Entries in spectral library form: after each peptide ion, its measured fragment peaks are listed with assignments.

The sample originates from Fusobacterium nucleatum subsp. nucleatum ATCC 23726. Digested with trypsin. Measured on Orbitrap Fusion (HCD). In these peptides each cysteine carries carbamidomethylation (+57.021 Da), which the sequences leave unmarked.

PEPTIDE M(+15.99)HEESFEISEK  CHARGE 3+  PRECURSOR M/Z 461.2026
120.08|83 (immonium F)
129.10|65 (y1-18)
130.09|24 (y1-17)
136.08|46
147.11|49 (y1)
155.08|6
157.13|45
159.08|20
173.09|12 (y3-18^2)
173.13|50
173.44|18
183.11|6
185.13|29
187.07|7
197.13|6
198.12|7
201.12|13
207.11|6
215.14|7
216.13|48
217.08|7
221.10|14 (b2-64)
249.12|6
254.15|10
258.15|16 (y2-18)
260.20|7
268.16|7
276.15|13 (y2)
283.14|7
285.10|27 (b2)
308.69|9
311.14|8
312.16|6
317.18|11
339.17|10
350.15|8 (b3-64)
357.18|10
359.03|38
363.19|51 (y3)
379.20|9
414.15|16 (b3)
429.09|9
452.25|9
464.25|16
470.26|7
476.27|33 (y4)
478.27|7
497.79|8
519.31|11
543.19|16 (b4)
579.31|8
587.31|18 (y5-18)
598.35|12
605.32|26 (y5)
612.21|25 (b5-18)
616.37|100
627.32|9
630.22|22 (b5)
633.35|8
650.35|7
759.28|6 (b6-18)
779.43|42
907.52|9
994.56|28
Confidence: firm

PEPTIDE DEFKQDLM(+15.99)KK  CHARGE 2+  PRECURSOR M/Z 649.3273
120.08|29 (immonium F)
129.10|100 (y1-18)
130.09|9 (y1-17)
147.11|24 (y1)
173.43|6
173.46|4
181.06|5
199.07|4
212.14|7
217.08|32 (a2)
245.08|60 (b2)
257.20|5 (y2-18)
275.21|23 (y2)
276.17|24 (int(FK))
357.18|5 (int(QDL))
358.25|7 (y3-64)
392.15|8 (b3)
404.23|4 (y3-18)
421.76|7 (y7-64^2)
422.25|17 (y3)
453.76|15 (y7^2)
471.33|12 (y4-64)
485.27|5 (int(KQDL))
495.29|20 (y8-64^2)
504.22|5
519.27|6
520.25|4 (b4)
527.29|26 (y8^2)
535.33|15 (y4)
544.28|6
550.81|8
559.82|5 (y9-64^2)
568.31|9
582.81|8 (y9-18^2)
585.33|4
586.35|14
591.81|6 (y9^2)
608.33|6
608.82|13
617.33|63 (parent-64^2)
630.29|6 (b5-18)
632.32|12
640.32|7 (parent-18^2)
640.82|11 (parent-17^2)
651.35|7
696.41|10
697.39|16
714.42|25 (y6-64)
715.41|15
716.40|4
760.41|12 (y6-18)
761.39|17 (y6-17)
763.33|19 (b6)
778.42|31 (y6)
842.51|20 (y7-64)
843.50|10
844.49|4
876.41|9 (b7)
906.51|20 (y7)
907.50|12
908.49|4
959.45|7 (b8-64)
989.58|10 (y8-64)
1053.58|8 (y8)
Confidence: firm